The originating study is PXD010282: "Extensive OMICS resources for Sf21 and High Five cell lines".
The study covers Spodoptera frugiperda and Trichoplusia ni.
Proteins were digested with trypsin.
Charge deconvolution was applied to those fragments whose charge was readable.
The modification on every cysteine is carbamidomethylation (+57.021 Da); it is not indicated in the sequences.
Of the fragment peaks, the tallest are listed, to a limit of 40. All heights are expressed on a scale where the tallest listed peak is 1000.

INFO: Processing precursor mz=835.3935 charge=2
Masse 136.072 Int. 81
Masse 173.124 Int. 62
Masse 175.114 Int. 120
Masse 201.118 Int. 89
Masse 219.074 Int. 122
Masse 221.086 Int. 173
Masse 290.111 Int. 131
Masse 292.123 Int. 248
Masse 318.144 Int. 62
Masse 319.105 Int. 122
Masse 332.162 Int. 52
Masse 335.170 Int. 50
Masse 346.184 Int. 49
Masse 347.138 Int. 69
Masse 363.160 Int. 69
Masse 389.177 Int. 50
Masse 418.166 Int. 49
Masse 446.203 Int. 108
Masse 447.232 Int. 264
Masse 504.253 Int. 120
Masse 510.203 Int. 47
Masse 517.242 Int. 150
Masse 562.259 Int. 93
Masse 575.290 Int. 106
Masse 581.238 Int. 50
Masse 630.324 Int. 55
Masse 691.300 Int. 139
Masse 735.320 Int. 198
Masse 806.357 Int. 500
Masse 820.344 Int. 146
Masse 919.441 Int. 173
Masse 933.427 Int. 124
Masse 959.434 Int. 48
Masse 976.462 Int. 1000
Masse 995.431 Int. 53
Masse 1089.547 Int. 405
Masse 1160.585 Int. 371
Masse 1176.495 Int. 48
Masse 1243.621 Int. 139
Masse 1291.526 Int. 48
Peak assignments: [(346.18, "y3 +GNR"), (447.23, "y4 +T"), (504.25, "y5 +G"), (575.29, "y6 +A"), (735.32, "y7 +C"), (806.36, "y8 +A"), (919.44, "y9 +I"), (976.46, "y10 +G"), (1089.55, "y11 +L"), (1160.59, "y12 +A"), (510.20, "b5"), (581.24, "b6 +A"), (959.43, "y10-NH3"), (1243.62, "y13-CH4SO"), (446.20, "b5-CH4SO"), (517.24, "b6-CH4SO"), (630.32, "b7-CH4SO"), (332.16, "int. M[+15.9949]AL"), (347.14, "int. GAAM[+15.9949]")]
Best hit: YGAAM[+15.9949]ALGIACAGTGNR
Match probability: 0.99
Modifications: oxidation on M5; Chemical formula: C68H112N22O23S2; Calculated mass: 1668.7712 Da; Precursor mass error: +0.7 ppm; Matched intensity: 65%; Protein match: 26S proteasome non-ATPase regulatory subunit 1 (LOC118267453, A0A2H1W0Q6); Protein positions: 653-669; Taxon: Spodoptera frugiperda; Residues whose order the peaks leave open: Y1-M5, G15-R17